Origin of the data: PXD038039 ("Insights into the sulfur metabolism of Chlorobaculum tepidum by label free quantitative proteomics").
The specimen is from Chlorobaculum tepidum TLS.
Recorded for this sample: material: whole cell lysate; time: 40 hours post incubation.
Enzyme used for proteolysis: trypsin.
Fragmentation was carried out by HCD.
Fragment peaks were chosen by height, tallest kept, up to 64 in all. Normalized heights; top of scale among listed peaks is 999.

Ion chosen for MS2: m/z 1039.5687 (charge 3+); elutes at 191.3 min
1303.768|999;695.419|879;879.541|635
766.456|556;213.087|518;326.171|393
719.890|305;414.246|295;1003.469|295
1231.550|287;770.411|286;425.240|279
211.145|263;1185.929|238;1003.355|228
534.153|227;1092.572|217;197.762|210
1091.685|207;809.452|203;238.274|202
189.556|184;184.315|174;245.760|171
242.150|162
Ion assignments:
* 414.246 = y4
* 695.419 = y7
* 766.456 = y8
* 879.541 = y9
* 1091.685 = y11
* 1303.768 = y13
* 242.150 = b3
* 211.145 = int. LP
* 213.087 = int. PD
* 326.171 = int. PDL
* 425.240 = int. PDLV
Candidate peptides:
1) AIGM[+15.9949]PFSPDVEALLNLEPDLVIAPALPAAR [highly likely]
Calculated mass: 3115.6628 Da; Precursor mass error: +6.9 ppm; Explained intensity: 62%; Protein match: Iron(III) ABC transporter, periplasmic iron-binding protein (CT0410, Q8KFB7); Observed mass: 3115.684 Da; Residues the ladder does not order: A1-G3, M4-E17, P18-D19, L20-V21, P24-L26, P27-R30